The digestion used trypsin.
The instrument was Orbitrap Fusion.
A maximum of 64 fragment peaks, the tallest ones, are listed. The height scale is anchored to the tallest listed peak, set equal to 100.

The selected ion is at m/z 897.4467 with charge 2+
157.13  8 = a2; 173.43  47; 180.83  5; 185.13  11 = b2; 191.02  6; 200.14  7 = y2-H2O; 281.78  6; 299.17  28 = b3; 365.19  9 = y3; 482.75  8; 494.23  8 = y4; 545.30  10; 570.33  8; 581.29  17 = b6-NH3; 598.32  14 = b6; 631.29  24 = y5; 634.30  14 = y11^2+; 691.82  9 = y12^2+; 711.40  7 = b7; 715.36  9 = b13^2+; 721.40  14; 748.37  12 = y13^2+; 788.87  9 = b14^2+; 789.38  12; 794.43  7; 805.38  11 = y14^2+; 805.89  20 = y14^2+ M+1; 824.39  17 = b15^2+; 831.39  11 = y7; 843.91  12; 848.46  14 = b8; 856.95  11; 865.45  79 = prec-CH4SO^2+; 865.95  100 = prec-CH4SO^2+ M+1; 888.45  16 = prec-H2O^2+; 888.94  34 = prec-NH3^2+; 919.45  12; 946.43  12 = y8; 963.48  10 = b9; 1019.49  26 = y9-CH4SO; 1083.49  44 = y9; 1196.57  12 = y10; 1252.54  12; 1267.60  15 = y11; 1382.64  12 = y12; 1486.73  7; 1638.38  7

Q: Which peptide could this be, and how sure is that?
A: ALNLDAIHDTVHEM[+15.9949]AK
Reliability: 0.99

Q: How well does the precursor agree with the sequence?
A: Against the calculated m/z of 897.4462, the error is +0.6 ppm.

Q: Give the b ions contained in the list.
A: b2, b3, b6, b7, b8, b9, b13, b14 and b15.